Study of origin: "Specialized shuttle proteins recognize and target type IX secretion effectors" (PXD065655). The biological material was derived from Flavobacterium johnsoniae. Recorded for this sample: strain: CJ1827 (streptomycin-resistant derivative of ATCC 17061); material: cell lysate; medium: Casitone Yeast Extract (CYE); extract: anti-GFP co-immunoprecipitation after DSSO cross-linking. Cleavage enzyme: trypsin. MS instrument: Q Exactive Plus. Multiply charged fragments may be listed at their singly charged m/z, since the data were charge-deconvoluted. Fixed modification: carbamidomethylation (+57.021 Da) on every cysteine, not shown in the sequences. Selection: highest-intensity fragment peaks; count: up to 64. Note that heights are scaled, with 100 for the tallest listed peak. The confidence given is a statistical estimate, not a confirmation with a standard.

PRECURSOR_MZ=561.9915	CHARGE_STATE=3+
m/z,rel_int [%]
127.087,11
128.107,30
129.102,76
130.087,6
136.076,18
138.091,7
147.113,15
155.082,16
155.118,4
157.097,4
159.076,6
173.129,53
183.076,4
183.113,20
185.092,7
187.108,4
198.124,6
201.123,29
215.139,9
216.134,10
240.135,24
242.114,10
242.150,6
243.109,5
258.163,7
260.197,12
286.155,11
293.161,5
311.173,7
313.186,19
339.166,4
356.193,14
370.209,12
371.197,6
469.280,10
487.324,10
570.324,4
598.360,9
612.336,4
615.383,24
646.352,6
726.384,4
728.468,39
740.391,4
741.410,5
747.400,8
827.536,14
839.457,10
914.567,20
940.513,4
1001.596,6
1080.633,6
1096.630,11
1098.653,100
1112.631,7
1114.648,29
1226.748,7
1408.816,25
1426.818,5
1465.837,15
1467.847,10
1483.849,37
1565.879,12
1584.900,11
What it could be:
#1 VTGP(+15.99)SKPSSVIQNIIK [55%]
#2 VTGPSKP(+15.99)SSVIQNIIK [35%]
Positional isomers that this scan does not fully resolve.
From protein: SprC (sprC, A1E5U3) | Protein positions: 394-409 | Neutral mass: 1682.953 Da
Annotated peaks (best match): 1098.653 y10+; 129.102 y1-H2O+; 173.129 a2+; 728.468 y6+; 1483.849 y14+; 201.123 b2+; 1408.816 y13-H2O+; 240.135 b3-H2O+; 615.383 y5+; 183.113 b2-H2O+; 914.567 y8+; 313.186 internal SKP; 1465.837 y14-H2O+; 147.113 y1+; 827.536 y7+; 356.193 internal IQN; 260.197 y2+; 1584.900 y15+; 487.324 y4+; 469.280 internal IQNI; 216.134 internal SK; 598.360 y5-NH3+; 1226.748 y11+; 185.092 internal PS; 242.150 internal IQ; 130.087 y1-NH3+; 1080.633 y10-H2O+; 1001.596 y9+; 371.197 b4+; 159.076 internal TG; 198.124 internal SK-H2O; 243.109 internal QN; 1426.818 y13+; 612.336 internal PSSVIQ; 157.097 internal PS-CO; 187.108 internal SV